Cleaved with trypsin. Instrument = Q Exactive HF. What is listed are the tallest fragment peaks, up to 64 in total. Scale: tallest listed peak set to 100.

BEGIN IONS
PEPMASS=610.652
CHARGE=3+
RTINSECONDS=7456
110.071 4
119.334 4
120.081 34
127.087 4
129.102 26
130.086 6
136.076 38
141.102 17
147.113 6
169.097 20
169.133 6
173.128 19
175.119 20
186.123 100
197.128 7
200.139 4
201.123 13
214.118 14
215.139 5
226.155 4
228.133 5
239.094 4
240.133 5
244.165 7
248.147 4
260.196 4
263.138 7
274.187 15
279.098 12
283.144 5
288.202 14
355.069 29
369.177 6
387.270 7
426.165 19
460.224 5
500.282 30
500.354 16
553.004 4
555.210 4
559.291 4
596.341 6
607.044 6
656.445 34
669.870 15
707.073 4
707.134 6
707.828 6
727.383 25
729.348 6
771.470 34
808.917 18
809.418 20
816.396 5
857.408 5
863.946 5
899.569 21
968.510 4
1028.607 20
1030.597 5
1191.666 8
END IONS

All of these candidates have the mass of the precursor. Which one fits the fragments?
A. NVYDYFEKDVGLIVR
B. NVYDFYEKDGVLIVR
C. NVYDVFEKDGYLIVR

B, peptide NVYDFYEKDGVLIVR. b and y ions matched: 12 for A, 14 for B and 8 for C.

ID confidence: 99%
Assigned peaks:
m/z 175.119: y1
m/z 274.187: y2
m/z 387.270: y3
m/z 500.354: y4
m/z 656.445: y6
m/z 771.470: y7
m/z 899.569: y8
m/z 1028.607: y9
m/z 1191.666: y10
m/z 596.341: y10 2+
m/z 669.870: y11 2+
m/z 727.383: y12 2+
m/z 808.917: y13 2+
m/z 214.118: b2
m/z 186.123: a2
m/z 263.138: internal-VY
m/z 279.098: internal-YD
m/z 426.165: internal-YDF
m/z 555.210: internal-DFYE
m/z 120.081: immonium F
m/z 136.076: immonium Y
m/z 809.418: y13 2+ isotope